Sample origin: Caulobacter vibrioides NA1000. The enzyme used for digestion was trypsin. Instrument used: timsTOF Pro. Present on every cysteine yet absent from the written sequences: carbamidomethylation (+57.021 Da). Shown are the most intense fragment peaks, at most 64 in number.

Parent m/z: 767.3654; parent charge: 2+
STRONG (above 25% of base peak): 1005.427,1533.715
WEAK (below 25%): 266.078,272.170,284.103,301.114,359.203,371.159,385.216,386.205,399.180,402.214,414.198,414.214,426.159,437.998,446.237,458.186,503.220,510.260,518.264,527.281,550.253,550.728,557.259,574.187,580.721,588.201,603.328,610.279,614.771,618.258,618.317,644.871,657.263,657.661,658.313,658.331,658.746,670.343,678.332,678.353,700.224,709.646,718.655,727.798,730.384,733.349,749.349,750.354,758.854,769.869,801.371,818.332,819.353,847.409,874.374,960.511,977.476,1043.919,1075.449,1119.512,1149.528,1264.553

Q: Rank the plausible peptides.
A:
* LGVDGDPFDTASPSR: 0.99

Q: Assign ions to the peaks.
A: precursor at 1533.715, y9 at 977.476, y3 at 359.203, b6 at 557.259, y6 at 618.317, y11 at 1149.528, y12 at 1264.553, y4 at 446.237, b8 at 801.371, y7 at 733.349, precursor-17^2 at 758.854, y10-17 at 1075.449
Further peaks fit a co-eluting peptide: NADLIWCQEEPR [z=2] - b3 at 301.114, b4 at 414.198, b5 at 527.281, y5 at 658.313